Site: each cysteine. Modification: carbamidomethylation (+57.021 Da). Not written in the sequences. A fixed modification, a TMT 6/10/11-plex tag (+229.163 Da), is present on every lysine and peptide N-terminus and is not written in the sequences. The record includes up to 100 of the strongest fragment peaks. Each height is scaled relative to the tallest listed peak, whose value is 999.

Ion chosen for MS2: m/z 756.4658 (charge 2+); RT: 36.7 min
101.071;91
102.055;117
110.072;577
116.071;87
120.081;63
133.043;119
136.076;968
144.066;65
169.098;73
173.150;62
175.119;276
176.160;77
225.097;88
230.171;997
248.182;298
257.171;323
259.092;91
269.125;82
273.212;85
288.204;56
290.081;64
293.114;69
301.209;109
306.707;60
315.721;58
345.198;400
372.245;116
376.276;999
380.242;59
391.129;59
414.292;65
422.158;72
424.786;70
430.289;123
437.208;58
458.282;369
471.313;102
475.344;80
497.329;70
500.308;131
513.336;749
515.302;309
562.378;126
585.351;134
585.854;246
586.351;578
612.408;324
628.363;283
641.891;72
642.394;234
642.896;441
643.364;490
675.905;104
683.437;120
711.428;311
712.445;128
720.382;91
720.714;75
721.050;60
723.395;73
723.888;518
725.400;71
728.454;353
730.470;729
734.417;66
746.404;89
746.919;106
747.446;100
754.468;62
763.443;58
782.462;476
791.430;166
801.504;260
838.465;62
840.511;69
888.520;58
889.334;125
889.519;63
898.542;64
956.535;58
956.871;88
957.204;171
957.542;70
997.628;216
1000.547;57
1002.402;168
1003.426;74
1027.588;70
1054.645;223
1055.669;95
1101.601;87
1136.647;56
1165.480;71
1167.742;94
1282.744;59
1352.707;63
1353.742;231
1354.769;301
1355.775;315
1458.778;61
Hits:
1. DLGPVAPASVK	secure
Formula: C63[13C]8H120N14[15N]2O19
Monoisotopic mass: 1510.9125 Da
Mass error: +3.0 ppm
Bond coverage: 8 of 10
Protein's organism: Rattus norvegicus
Observed mass: 1510.917 Da
Order not shown by the fragments: P4-V5, P7-A8
Explained peaks: y1 = 376.276, y2 = 475.344, y3 = 562.378, y5 = 730.470, y6 = 801.504, y8 = 997.628, y9 = 1054.645, y10 = 1167.742, b1 = 345.198, b2 = 458.282, b3 = 515.302, b5 = 711.428, b6 = 782.462, b10 = 1136.647, a2 = 430.289, a6 = 754.468, whole tag = 230.171

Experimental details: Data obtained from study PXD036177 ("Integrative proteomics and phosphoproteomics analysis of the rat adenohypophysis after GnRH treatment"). Source organism: Rattus norvegicus. The sample: material: adenohypophysis; multiplexed conditions: negative control and GnRH (gonadorelin) treated. Proteins were proteolysed with trypsin. Fragmentation: HCD; instrument: Q Exactive HF.